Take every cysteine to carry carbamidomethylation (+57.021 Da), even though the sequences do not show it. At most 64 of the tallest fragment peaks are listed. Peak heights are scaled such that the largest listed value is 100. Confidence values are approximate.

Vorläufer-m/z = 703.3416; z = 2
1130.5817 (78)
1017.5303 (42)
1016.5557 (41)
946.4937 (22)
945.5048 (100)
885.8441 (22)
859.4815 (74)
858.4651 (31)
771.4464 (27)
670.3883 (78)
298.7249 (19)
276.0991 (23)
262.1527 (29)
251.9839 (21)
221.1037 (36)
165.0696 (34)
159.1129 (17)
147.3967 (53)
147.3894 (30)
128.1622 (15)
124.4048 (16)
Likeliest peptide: M[Oxidation]QNASSTPSTPLR
Probability: 99%
Formula: C56H96N18O22S
Mass error: +1.4 ppm
Matched intensity: 47%
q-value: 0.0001
Neutral mass: 1404.669 Da
What each peak is:
670.3883: y6
771.4464: y7
858.4651: y8
945.5048: y9
1016.5557: y10
1130.5817: y11
276.0991: b2

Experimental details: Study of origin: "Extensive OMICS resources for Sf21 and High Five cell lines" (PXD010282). Species in the dataset: Spodoptera frugiperda and Trichoplusia ni. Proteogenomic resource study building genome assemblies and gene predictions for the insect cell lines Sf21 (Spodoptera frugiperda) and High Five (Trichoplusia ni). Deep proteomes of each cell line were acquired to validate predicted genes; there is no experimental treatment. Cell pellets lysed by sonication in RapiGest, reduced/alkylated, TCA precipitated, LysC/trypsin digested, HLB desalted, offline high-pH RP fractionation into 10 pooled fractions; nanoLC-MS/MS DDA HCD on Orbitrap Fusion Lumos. Sample details: strain: High Five; material: cells; extract: tryptic peptides, high pH reversed-phase prefractionated; method: MaxQuant Andromeda peak list, HCD FTMS. Proteolytic enzyme: trypsin. Fragments with a clear isotope pattern were recalculated as singly charged ions.